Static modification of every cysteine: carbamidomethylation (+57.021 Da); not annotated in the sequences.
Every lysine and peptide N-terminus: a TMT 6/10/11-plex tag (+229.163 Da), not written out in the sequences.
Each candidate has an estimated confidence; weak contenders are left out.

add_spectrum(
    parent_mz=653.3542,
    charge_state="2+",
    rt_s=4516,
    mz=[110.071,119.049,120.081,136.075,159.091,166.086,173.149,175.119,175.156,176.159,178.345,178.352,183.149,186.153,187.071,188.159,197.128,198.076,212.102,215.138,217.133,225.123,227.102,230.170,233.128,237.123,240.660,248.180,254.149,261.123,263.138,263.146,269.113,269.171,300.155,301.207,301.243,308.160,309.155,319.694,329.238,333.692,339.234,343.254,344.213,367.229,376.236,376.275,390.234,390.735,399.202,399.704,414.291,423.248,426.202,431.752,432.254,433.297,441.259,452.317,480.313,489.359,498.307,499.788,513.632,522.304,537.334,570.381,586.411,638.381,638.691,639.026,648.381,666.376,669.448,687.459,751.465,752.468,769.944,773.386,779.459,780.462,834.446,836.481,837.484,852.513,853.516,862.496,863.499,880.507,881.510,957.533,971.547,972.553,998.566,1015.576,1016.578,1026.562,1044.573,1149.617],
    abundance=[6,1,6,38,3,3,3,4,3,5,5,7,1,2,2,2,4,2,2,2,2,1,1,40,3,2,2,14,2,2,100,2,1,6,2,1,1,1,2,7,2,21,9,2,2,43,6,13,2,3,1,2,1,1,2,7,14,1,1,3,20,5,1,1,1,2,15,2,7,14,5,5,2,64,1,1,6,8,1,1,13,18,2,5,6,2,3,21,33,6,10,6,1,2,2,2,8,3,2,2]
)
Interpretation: HLGEITYPF - very strong, 99%
PTMs: only the fixed ones
Theoretical neutral mass: 1304.6968 Da
Cleavages seen: 8 of 8
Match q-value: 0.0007
Observed mass: 1304.694 Da
Stretches of unproven order: none
Annotated peaks:
- y2, 263.14
- b4, 666.38
- b1, 367.23
- intact tag, 230.17
- Y immonium, 136.08
- b6-H2O, 862.50
- b4(2+), 333.69
- b2, 480.31
- b3, 537.33
- a4, 638.38
- b5, 779.46
- a1, 339.23
- b6-H2O(2+), 431.75
- H immonium, 110.07
- F immonium, 120.08
- b6, 880.51
- a5, 751.47
- internal-IT-H2O, 197.13
- a2, 452.32
- y1, 166.09
- internal-YP-CO, 233.13
- y3, 426.20
- b5(2+), 390.23
- internal-LGE, 300.16
- internal-GE, 187.07
- a6, 852.51
- internal-YP, 261.12
- internal-IT, 215.14

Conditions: The study covers Homo sapiens and Mus musculus. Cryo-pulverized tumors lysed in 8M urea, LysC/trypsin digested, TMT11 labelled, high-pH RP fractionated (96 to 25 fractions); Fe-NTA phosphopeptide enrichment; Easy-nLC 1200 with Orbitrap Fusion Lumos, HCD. Experimental condition: material: patient-derived xenograft tumor; clinical group: ER-positive breast cancer; fraction: 05. For digestion, trypsin was used. Tandem mass spectra were obtained by HCD.